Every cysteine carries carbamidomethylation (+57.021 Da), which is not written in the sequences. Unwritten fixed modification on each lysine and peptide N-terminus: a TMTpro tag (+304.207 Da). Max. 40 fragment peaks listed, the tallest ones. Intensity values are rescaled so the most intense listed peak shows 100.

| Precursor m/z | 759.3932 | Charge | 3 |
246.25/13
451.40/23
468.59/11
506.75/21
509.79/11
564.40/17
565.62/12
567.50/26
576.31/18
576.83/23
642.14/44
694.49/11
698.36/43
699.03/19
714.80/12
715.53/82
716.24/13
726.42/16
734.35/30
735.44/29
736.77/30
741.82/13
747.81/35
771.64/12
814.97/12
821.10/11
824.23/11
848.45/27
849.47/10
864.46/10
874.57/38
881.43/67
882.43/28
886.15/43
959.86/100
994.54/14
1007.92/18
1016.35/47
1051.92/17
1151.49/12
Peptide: SEDVLSTDMIFNNFLAR
Confidence in the match: confident, 99%
Modifications: only the fixed ones; Chemical formula: C94[13C]7H159N23[15N]2O32S; Matched intensity: 57%; Bonds covered: 11 of 16; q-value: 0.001; Peptide ends: one end was not made by the enzyme; Residues the ladder does not order: S1-D3, S6-D8
Peaks accounted for: 959.86 -> b14²⁺; 881.43 -> y7; 1016.35 -> b15²⁺; 642.14 -> b9²⁺; 698.36 -> b10²⁺; 886.15 -> b13²⁺; 734.35 -> y6; 882.43 -> y7 iso1; 848.45 -> b5; 567.50 -> b8-H2O²⁺; 576.31 -> b8²⁺; 1051.92 -> b16²⁺; 994.54 -> y8; 246.25 -> y2; 771.64 -> y13²⁺; 714.80 -> y12²⁺; 1151.49 -> b8; 821.10 -> y14²⁺; 864.46 -> y7-NH3; 849.47 -> b5 iso1

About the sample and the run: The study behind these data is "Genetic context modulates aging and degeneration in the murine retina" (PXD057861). The sample originates from Mus musculus. Sample details: material: retina; mixed conditions: nine mouse strains at 4, 12 and 18 months, both sexes, plus pooled carrier channel. Proteolysis was carried out with trypsin. Data were collected with CID fragmentation on Orbitrap Eclipse. The fragment scans are low resolution (about ±0.5 m/z).